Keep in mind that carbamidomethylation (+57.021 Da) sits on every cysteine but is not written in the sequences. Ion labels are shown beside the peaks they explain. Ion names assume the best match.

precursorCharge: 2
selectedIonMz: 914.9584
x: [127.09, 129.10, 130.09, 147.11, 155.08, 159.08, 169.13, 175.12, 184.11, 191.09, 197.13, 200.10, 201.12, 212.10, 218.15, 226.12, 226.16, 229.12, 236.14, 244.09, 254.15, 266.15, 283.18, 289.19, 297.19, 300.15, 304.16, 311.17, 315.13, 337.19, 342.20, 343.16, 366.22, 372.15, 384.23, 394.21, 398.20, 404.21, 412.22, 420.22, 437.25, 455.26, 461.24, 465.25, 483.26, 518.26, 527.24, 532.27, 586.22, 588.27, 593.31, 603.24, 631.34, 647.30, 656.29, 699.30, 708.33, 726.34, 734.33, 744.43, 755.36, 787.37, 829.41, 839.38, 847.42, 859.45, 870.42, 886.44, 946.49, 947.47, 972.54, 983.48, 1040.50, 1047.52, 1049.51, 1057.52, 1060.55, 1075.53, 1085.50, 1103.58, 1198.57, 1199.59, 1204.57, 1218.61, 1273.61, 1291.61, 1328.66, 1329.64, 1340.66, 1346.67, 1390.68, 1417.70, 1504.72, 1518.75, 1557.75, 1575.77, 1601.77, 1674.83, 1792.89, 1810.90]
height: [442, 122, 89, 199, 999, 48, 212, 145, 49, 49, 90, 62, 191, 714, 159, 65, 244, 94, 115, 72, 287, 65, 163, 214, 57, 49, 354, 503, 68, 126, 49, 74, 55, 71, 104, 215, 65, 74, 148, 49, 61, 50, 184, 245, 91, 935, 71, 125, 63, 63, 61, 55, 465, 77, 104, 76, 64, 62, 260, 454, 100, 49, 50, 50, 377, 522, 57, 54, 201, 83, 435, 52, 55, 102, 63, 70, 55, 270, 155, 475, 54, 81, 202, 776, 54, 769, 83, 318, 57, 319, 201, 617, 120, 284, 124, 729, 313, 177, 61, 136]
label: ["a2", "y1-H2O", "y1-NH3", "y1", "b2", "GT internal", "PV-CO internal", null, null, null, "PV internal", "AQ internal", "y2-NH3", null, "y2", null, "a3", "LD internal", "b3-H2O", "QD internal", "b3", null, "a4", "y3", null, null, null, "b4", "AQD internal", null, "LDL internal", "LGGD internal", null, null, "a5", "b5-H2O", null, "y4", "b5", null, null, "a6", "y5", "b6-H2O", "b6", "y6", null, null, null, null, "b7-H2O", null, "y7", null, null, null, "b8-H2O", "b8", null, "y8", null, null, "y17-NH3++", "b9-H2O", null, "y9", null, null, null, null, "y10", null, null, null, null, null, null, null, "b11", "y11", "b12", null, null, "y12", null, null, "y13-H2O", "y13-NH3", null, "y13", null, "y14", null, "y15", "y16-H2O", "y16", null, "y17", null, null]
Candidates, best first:
#1 GPVGTAQDMLDLLGGDAAK - 0.99
Chemical formula: C77H129N21O28S; Monoisotopic mass: 1827.9037 Da; Share of listed intensity explained: 67%; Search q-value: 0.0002; Source protein: Adenylosuccinate lyase (purB, A0ABY3ZEC3); Location: 192-210; Organism: Streptomyces rimosus; Measured neutral mass: 1827.902 Da

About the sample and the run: The sample analysed here came from Streptomyces rimosus subsp. rimosus. Recorded for this sample: material: cells. Enzymatic digestion was performed using trypsin. The spectra were recorded on Q Exactive HF. Fragment m/z values are singly charged equivalents where a charge could be assigned, and as recorded otherwise.